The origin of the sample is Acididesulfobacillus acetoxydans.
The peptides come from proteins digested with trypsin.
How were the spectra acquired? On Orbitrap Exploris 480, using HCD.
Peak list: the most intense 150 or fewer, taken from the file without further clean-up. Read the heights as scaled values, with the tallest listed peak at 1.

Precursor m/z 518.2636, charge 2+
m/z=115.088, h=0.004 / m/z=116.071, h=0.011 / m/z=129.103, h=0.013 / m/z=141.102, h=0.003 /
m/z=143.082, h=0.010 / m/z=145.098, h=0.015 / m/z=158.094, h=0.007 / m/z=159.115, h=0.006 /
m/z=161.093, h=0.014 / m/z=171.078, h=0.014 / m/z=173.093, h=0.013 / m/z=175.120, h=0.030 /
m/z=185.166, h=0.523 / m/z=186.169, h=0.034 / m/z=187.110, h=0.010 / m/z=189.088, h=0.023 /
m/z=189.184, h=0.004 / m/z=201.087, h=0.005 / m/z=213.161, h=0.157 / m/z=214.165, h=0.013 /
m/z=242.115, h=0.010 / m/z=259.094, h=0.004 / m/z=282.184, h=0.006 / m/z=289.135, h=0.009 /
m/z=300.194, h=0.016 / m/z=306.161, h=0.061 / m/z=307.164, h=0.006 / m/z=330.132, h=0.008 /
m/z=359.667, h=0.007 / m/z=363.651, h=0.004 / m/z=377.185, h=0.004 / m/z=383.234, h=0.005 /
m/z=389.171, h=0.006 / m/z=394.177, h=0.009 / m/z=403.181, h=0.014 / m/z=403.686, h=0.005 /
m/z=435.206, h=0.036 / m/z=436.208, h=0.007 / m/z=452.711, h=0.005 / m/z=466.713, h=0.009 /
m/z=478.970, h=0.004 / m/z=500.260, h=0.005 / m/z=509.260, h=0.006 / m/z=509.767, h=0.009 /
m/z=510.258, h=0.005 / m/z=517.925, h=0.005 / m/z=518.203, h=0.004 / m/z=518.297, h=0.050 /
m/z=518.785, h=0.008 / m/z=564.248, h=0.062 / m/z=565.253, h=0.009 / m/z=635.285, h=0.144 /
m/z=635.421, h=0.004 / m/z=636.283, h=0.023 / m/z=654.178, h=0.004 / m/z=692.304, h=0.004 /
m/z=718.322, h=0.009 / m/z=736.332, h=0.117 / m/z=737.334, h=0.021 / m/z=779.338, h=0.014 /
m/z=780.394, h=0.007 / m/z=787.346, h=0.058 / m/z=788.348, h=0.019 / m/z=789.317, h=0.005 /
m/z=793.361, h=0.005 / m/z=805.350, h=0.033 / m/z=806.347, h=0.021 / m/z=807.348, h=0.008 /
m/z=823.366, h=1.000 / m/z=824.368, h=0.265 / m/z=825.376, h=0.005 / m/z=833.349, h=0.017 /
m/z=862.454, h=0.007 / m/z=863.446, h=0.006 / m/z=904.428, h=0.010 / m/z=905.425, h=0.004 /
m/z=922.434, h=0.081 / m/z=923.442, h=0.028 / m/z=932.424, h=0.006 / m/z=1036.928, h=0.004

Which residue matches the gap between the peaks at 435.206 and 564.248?
That is a gap of 129.042, so it matches glutamate (E) (residue mass 129.043).

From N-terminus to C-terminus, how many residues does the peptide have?
The peptide is 9 residues long.

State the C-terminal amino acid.
R (arginine).

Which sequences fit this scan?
{"LVSTAEEMR": 0.99}

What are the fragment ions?
145.10 int(TA-CO), 158.09 y_1-NH3, 159.12 int(VS-CO), 161.09 int(ST-CO), 171.08 int(ST-H2O), 173.09 int(TA), 175.12 y_1, 185.17 a_2, 186.17 a_2 iso1, 187.11 int(VS), 189.09 int(ST), 201.09 int(AE), 213.16 b_2, 214.17 b_2 iso1, 259.09 int(EE), 282.18 b_3-H2O, 289.14 y_2-NH3, 300.19 b_3, 306.16 y_2, 307.16 y_2 iso1, 330.13 int(AEE), 359.67 y_6-H2O^2, 383.23 b_4-H2O, 389.17 int(STAE), 403.18 y_7-H2O^2, 403.69 y_7-H2O^2 iso1, 435.21 y_3, 436.21 y_3 iso1, 452.71 y_8-H2O^2, 509.26 prec-H2O^2, 564.25 y_4, 565.25 y_4 iso1, 635.29 y_5, 636.28 y_5 iso1, 718.32 y_6-H2O, 736.33 y_6, 737.33 y_6 iso1, 805.35 y_7-H2O, 806.35 y_7-H2O iso1, 807.35 y_7-H2O iso2, 823.37 y_7, 824.37 y_7 iso1, 825.38 y_7 iso2, 904.43 y_8-H2O, 905.43 y_8-H2O iso1, 922.43 y_8, 923.44 y_8 iso1

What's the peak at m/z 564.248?
The peak at m/z 564.248 is y_4: the last 4 residues (EEMR), charge 1+.